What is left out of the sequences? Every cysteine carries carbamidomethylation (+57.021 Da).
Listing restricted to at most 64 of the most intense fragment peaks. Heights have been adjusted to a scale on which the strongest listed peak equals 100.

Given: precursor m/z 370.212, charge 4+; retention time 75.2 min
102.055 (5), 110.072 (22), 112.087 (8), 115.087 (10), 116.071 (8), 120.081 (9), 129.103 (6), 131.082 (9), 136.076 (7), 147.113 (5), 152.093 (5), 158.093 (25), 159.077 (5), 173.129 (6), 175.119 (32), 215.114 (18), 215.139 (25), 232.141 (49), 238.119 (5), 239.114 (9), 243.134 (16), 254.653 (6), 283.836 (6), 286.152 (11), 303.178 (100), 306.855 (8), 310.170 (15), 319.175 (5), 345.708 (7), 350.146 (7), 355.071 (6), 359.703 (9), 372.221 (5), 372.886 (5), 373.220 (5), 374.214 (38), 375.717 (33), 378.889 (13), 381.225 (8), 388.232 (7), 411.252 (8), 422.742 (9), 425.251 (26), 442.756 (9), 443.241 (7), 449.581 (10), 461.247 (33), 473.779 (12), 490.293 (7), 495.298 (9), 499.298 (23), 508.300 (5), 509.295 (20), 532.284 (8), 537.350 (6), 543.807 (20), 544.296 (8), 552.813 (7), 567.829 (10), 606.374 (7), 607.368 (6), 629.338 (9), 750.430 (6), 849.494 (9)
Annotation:
y1: 175.12
y2: 232.14
y3: 303.18
y3++: 152.09
y4: 374.21
y5: 461.25
y6: 532.28
y7: 629.34
y9++: 442.76
y10++: 499.30
y11++: 567.83
y11+++: 378.89
b2: 243.13
b6: 750.43
b6++: 375.72
b7: 849.49
b7++: 425.25
b7+++: 283.84
b8++: 473.78
b9++: 509.30
b10++: 552.81
y1-NH3: 158.09
y2-NH3: 215.11
y3-NH3: 286.15
y5-H2O: 443.24
y10-H2O++: 490.29
b10-H2O++: 543.81
b10-NH3++: 544.30
a2: 215.14
int(AS-CO): 131.08
int(AS): 159.08
int(TH): 239.11
int(THIR): 508.30
imm(E): 102.06
imm(H): 110.07
imm(R-NH3): 112.09
Candidate peptides:
  LETHIRVPASAAGR [0.99]
Modifications: none
Monoisotopic mass: 1476.8161 Da
Intensity explained: 76%
Cleavages seen: 12 of 13
Protein match: Insulin-like growth factor 2 mRNA-binding protein 1 (IGF2BP1, Q9NZI8)
Protein positions: 488-501
Species: Homo sapiens
Measured neutral mass: 1476.819 Da
Residues the ladder does not order: L1-E2

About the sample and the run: The biological material was derived from Homo sapiens. Sample details: material: cell line; strain: OVISE. The digesting enzyme was trypsin. Precursor fragmentation: HCD.